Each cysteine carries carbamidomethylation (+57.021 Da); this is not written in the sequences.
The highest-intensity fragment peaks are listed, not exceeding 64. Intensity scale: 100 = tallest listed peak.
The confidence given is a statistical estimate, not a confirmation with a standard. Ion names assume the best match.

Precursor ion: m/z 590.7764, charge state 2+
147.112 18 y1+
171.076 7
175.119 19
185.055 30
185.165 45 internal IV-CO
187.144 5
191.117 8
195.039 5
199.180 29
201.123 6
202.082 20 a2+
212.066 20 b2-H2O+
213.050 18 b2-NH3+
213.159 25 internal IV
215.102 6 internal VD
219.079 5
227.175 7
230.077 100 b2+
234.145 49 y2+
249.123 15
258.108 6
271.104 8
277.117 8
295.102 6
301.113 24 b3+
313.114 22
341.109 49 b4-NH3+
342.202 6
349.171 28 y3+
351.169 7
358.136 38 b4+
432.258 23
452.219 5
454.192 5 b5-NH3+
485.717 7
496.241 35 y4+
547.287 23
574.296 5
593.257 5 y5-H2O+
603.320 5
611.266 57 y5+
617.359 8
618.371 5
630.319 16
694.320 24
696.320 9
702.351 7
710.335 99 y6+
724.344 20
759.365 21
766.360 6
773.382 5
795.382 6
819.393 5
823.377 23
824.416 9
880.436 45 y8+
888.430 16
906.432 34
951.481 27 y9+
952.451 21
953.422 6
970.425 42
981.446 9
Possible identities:
- DNAGIVDFDSK: 99%
PTMs: none
Calculated monoisotopic mass: 1179.5408 Da
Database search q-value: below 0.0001
From protein: Phosphoribosylformylglycinamidine synthase subunit PurL (purL, Q6MIZ0)
Observed mass: 1179.538 Da
Order not fixed by the main ion series: D1-N2

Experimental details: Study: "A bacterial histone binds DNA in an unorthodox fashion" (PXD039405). Sample details: organism: Bdellovibrio bacteriovorus; material: cells; extract: whole cell extract; method: Q Exactive, HCD, 120 min gradient. Enzyme: trypsin. Tandem mass spectra were obtained by HCD.